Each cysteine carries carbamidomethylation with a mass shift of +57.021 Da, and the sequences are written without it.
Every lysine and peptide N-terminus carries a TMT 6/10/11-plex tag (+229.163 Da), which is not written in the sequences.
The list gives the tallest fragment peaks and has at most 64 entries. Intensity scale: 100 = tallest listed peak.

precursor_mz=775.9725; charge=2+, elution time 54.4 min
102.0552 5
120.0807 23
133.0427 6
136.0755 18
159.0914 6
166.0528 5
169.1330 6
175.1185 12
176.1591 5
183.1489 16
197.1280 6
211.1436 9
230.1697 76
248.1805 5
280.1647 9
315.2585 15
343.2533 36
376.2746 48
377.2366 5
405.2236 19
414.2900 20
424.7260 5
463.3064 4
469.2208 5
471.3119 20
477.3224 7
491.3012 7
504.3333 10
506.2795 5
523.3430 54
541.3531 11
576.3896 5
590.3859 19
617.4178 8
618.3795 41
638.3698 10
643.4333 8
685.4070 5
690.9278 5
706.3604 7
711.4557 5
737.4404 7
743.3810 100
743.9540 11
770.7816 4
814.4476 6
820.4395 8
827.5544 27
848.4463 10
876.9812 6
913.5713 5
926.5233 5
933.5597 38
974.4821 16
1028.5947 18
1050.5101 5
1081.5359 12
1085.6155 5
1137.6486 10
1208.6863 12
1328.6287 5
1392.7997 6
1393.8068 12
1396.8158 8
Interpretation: LAGFPVVDFK (0.99)
Order not shown by the fragments: P5-V6
Explained peaks:
376.2746 y(1)
523.3430 y(2)
638.3698 y(3)
737.4404 y(4)
933.5597 y(6)
1137.6486 y(8)
1208.6863 y(9)
343.2533 b(1)
414.2900 b(2)
471.3119 b(3)
618.3795 b(4)
913.5713 b(7)
1028.5947 b(8)
315.2585 a(1)
590.3859 a(4)
120.0807 Imm-F
230.1697 whole tag

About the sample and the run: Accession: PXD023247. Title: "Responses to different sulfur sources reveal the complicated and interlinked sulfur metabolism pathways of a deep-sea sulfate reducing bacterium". The sample was prepared from Oceanidesulfovibrio marinus. Conditions of this sample: run type: fraction series; strain: CS1; material: cells. Digestion was done with trypsin. The instrument in this experiment was Q Exactive Plus; ions were fragmented by HCD.